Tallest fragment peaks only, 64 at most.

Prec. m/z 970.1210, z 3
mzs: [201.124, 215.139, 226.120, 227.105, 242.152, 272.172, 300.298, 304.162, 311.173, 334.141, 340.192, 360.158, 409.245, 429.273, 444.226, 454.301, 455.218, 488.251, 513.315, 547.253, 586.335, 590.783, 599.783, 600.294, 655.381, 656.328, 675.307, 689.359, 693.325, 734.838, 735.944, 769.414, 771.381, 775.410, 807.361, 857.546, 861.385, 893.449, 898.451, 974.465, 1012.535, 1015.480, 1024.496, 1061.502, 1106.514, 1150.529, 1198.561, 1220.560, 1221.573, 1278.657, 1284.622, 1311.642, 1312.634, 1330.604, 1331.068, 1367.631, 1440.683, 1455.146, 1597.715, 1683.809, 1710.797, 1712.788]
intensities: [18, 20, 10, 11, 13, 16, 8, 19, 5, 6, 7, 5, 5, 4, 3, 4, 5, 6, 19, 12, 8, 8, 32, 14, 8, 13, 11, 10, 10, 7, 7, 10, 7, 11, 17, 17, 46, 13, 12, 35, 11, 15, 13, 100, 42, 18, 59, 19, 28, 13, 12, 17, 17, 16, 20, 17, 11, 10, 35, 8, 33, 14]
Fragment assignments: y2 +ER 304.162, y4 +NE 547.253, y5 +Q 675.307, y6 +W 861.385, y7 +L 974.465, y8 +S 1061.502, y9 +H 1198.561, y9^2+ 599.783, y10 +L 1311.642, y10^2+ 656.328, y11 +E 1440.683, y12^2+ +T 771.381, b5 693.325, b6 +N 807.361, b9 +IAD 1106.514, b11 +GG 1220.560, b12 +F 1367.631, b13^2+ +T 734.838, b14 +E 1597.715, b15 +L 1710.797, b18^2+ +HSL 1024.496, y9-H2O^2+ 590.783, b18-H2O^2+ 1015.480, int(SL) 201.124, b11 13C 1221.573, y10 13C 1312.634
Peptide matches: {"[Gln->pyro-Glu]-QRFMFNIADGGFTELHSLWQNEER": "secure"}
Modified residues: cyclisation to pyroglutamate on the N-terminus | Monoisotopic mass: 2907.3399 Da | Precursor mass error: +0.4 ppm | Explained intensity: 63% | Bond coverage: 14 of 23 | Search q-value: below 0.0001 | Source protein: Chromodomain-helicase-DNA-binding protein 4 (Chd4, Q6PDQ2) | Location: 1697-1720 | Precursor neutral mass: 2907.341 Da

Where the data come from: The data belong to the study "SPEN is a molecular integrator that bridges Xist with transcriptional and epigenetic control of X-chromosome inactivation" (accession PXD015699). Taxon: Mus musculus. Recorded for this sample: material: nuclear extract; extract: GFP-trap immunoprecipitate. Cleavage enzyme: trypsin. MS instrument: Q Exactive HF-X | fragmentation: HCD.